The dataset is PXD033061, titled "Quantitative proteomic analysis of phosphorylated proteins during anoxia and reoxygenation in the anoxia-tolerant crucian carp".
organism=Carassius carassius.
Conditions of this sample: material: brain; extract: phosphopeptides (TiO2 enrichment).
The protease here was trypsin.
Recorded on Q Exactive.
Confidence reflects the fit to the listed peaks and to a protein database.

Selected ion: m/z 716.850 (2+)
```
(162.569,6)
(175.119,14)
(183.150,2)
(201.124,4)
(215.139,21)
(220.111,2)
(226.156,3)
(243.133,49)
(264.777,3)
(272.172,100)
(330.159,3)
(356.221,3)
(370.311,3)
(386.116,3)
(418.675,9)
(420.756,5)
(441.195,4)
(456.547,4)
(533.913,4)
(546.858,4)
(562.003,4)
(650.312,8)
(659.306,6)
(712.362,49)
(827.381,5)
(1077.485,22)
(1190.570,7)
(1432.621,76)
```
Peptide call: LEISYDPDLDPR
P(correct): 50%
Alternative assignments: LEISYDPDIDPR (50%)
The sequence fits with Ile and with Leu.
Measured neutral mass: 1431.685 Da
Identified fragments, taking the likeliest candidate: 175.119 = y1, 272.172 = y2, 712.362 = y6, 827.381 = y7, 1077.485 = y9, 1190.570 = y10, 243.133 = b2, 356.221 = b3, 215.139 = a2, 201.124 = internal IS, 441.195 = internal DPDL